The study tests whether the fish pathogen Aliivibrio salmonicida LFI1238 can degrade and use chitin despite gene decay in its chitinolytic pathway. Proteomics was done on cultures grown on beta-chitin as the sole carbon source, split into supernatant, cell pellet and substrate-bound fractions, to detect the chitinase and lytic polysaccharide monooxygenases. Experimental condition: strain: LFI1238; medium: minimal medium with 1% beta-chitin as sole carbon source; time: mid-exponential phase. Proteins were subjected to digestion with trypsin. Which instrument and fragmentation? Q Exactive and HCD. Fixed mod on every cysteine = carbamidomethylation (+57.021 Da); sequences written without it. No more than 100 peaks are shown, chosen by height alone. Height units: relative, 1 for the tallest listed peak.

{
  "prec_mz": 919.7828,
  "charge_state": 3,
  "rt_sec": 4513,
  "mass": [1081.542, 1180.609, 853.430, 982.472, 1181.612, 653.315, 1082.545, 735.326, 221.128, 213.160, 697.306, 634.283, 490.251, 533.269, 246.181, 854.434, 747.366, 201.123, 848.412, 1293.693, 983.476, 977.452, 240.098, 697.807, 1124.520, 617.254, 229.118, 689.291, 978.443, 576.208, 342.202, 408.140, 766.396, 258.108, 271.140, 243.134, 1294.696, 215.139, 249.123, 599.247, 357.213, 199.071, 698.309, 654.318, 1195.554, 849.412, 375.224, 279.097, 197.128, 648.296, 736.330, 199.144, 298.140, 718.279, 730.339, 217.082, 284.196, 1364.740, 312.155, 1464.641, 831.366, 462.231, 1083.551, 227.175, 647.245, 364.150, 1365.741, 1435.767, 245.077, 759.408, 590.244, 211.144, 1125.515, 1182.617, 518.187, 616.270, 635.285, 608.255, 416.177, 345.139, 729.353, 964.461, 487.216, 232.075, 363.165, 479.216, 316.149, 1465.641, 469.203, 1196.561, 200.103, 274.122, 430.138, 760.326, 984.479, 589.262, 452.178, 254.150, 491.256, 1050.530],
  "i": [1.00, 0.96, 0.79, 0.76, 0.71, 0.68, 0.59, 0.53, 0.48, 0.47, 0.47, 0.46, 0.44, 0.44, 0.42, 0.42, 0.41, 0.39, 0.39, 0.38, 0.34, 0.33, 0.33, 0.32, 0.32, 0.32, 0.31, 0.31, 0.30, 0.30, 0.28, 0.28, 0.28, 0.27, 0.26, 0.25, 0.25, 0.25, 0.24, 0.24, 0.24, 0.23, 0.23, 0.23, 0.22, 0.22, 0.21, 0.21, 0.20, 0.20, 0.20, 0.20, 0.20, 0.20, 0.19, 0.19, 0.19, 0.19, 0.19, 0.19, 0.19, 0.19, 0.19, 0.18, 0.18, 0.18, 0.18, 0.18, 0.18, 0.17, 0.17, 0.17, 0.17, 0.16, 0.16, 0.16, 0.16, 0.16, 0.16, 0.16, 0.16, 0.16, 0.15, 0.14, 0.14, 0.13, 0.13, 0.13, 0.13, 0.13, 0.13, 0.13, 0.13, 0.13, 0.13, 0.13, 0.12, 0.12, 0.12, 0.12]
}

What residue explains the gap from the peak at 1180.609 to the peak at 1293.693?
The gap equals 113.084 and corresponds to leucine or isoleucine (L/I), which has a residue mass of 113.084.

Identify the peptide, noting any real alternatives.
TFDNGVICASEQAAIVVESIYDEVK, firm, 99%

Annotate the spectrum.
199.071 is int(SE-H2O), 199.144 is int(VV), 200.103 is int(QA), 201.123 is int(SI), 213.160 is int(VI), 217.082 is int(SE), 221.128 is a2, 229.118 is int(VE), 232.075 is int(CA), 240.098 is int(EQ-H2O), 245.077 is int(DE), 246.181 is y2, 249.123 is b2, 258.108 is int(EQ), 271.140 is int(NGV), 274.122 is int(IC), 279.097 is int(YD), 284.196 is int(AIV), 298.140 is int(VES-H2O), 316.149 is int(VES), 345.139 is int(SEQ), 357.213 is y3-H2O, 364.150 is b3, 375.224 is y3, 408.140 is int(YDE), 416.177 is int(ASEQ), 479.216 is int(SIYD), 490.251 is y4, 491.256 is y4 isotope, 518.187 is b5-NH3, 616.270 is b6-H2O, 617.254 is b6-NH3, 634.283 is b6, 635.285 is b6 isotope, 653.315 is y5, 654.318 is y5 isotope, 729.353 is b7-H2O, 730.339 is b7-NH3, 747.366 is b7, 766.396 is y6, 853.430 is y7, 854.434 is y7 isotope, 964.461 is y8-H2O, 982.472 is y8, 983.476 is y8 isotope, 984.479 is y8 2nd isotope, 1081.542 is y9, 1082.545 is y9 isotope, 1083.551 is y9 2nd isotope, 1180.609 is y10, 1181.612 is y10 isotope, 1182.617 is y10 2nd isotope, 1293.693 is y11, 1294.696 is y11 isotope, 1364.740 is y12, 1365.741 is y12 isotope, 1435.767 is y13, 1464.641 is b14, 1465.641 is b14 isotope

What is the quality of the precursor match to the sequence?
With a calculated m/z of 919.7811, the error comes to +1.8 ppm.

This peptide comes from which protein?
Aldehyde-alcohol dehydrogenase (adhE, B6ENP6), residues 239 to 263.